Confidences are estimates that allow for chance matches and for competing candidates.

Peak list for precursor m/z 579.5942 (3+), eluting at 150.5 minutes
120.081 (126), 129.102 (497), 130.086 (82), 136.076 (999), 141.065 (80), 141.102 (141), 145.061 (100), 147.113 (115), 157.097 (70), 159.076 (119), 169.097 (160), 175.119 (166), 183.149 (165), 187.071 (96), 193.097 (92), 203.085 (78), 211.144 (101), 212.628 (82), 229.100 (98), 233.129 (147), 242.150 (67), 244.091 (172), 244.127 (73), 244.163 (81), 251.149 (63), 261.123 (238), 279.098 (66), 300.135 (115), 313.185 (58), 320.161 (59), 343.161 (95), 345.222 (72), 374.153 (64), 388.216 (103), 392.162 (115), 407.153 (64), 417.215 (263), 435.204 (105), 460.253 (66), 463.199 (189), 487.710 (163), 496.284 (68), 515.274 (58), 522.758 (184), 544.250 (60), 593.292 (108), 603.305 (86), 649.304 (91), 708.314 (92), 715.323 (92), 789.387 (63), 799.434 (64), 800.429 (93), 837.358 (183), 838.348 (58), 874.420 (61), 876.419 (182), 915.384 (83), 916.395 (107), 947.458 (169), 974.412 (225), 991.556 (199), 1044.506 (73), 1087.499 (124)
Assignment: SGYDQVLHEDETTSR
Reliability: 99%
PTMs: none
Chemical formula: C71H109N21O30
Precursor mass error: -2.4 ppm
Explained intensity: 31%
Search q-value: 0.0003
Order not fixed by the main ion series: S1-G2, D4-V6, E11-S14
Matched peaks:
136.08,immonium Y
145.06,b2
175.12,y1
343.16,internal-DQV
407.15,internal-YDQ
487.71,y8^2
544.25,y9^2
593.29,y5
649.30,y11-NH3^2
708.31,y6
715.32,y12^2
837.36,y7
974.41,y8
1087.50,y9

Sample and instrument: The study covers Callithrix jacchus and Mus musculus. Sample conditions: health: normal; time: adult; extract: postsynaptic density fraction. Proteolysis was carried out with trypsin. Spectra from Q Exactive HF-X, fragmentation method HCD.